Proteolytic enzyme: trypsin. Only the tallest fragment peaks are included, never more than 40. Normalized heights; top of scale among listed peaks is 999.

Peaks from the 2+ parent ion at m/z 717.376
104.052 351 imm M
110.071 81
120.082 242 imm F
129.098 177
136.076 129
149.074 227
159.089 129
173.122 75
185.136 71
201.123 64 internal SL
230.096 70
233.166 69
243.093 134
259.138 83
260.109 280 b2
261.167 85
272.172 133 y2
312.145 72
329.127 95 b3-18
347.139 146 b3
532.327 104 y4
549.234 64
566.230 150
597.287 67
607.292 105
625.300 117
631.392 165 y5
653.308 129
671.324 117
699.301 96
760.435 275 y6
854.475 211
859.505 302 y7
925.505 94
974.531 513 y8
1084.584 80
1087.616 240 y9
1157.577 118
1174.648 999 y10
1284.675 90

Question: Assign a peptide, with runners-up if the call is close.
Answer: MQSLDVEVFLPR (near certain, 99%)

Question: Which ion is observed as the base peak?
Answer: That peak, m/z 1174.648, is y10: the last 10 residues (SLDVEVFLPR), charge 1+.